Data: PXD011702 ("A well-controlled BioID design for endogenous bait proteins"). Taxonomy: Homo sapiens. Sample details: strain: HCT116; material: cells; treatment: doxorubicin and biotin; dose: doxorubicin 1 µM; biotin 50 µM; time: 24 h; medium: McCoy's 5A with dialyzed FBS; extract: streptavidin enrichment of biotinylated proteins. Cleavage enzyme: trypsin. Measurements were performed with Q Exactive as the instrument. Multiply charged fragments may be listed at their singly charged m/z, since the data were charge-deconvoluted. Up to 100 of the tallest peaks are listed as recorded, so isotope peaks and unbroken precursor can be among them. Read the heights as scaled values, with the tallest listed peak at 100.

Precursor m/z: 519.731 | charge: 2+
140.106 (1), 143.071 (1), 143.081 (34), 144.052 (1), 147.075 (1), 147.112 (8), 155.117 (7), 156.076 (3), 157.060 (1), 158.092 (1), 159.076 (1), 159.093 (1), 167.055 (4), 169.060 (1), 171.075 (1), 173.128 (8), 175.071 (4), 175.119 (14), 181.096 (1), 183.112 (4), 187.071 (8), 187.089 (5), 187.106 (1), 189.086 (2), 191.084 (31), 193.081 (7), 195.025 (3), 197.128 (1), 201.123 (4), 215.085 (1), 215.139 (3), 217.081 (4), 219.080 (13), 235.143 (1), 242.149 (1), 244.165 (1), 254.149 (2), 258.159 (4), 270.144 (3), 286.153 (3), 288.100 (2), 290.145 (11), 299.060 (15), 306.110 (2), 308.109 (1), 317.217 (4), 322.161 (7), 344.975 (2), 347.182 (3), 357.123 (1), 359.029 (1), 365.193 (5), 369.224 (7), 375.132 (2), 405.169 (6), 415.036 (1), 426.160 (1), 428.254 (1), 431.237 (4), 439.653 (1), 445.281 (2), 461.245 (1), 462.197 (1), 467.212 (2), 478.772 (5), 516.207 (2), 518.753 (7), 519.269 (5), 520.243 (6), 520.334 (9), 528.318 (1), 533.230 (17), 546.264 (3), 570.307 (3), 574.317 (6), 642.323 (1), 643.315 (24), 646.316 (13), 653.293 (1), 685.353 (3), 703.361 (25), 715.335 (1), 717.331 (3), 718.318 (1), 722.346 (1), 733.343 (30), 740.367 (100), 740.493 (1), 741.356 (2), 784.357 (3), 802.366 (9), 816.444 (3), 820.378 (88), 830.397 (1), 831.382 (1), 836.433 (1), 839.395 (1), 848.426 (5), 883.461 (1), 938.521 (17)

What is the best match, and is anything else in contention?
SMSSLQDDR
Estimated probability: 0.99

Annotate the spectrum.
158.09 → y1-NH3
175.12 → y1
191.08 → a2
219.08 → b2
288.10 → b3-H2O
290.15 → y2
306.11 → b3
375.13 → b4-H2O
405.17 → y3
467.21 → y8-H2O^2+
516.21 → y4-NH3
533.23 → y4
646.32 → y5
715.34 → y6-H2O
733.34 → y6
802.37 → y7-H2O
820.38 → y7

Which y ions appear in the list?
y1, y2, y3, y4, y5, y6 and y7.

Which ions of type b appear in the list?
b2 and b3.